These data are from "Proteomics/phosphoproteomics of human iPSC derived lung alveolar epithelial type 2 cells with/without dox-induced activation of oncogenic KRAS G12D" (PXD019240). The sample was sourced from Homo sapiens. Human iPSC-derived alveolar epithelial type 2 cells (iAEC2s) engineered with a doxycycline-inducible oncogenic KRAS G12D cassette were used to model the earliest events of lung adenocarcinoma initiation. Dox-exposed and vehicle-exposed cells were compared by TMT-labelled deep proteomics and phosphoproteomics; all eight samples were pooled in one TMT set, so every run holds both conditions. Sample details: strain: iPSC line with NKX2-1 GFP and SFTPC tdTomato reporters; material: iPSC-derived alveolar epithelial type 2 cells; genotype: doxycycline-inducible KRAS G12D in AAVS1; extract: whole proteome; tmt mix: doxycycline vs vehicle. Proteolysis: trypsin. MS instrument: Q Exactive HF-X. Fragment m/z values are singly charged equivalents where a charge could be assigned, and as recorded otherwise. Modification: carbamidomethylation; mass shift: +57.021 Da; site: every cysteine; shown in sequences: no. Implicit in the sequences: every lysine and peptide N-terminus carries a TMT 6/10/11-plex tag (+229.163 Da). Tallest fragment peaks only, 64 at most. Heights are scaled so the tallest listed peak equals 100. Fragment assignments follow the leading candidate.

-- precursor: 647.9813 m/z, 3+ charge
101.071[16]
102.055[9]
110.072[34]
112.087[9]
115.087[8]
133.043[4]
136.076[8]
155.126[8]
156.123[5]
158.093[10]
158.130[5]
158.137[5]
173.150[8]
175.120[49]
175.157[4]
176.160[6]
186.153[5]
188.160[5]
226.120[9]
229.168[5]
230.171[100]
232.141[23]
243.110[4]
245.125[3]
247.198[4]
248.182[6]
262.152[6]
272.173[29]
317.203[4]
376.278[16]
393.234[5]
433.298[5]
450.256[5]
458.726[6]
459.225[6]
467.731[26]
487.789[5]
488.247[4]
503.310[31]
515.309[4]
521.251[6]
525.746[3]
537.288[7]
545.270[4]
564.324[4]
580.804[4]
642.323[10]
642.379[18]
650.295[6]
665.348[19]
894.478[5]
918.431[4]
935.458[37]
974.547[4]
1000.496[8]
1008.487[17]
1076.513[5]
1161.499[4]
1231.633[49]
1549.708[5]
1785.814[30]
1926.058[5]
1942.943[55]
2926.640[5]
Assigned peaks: 175.120 y1, 262.152 y2, 521.251 y4, 650.295 y5, 467.731 y7++, 1549.708 y13, 393.234 b1, 450.256 b2, 537.288 b3, 665.348 b4, 1008.487 b7, 158.093 y1-NH3, 245.125 y2-NH3, 458.726 y7-H2O++, 1161.499 y9-NH3, 101.071 Imm-Q, 102.055 Imm-E, 112.087 Imm-R-NH3, 133.043 Imm-C(cam), 136.076 Imm-Y, 230.171 tag ion, 459.225 y7-H2O++ M+1
Candidates, best first:
1. YGSQVEDQRECVSR (confident)
Formula: C76[13C]4H129N24[15N]O29S
Share of listed intensity explained: 40%
Bonds covered: 9 of 13
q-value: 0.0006
Protein match: Insulin-like growth factor 1 receptor (IGF1R, P08069)
Position in protein: 869-882
Species: Homo sapiens
Order taken from the database: V5-D7, Q8-R9, C11-V12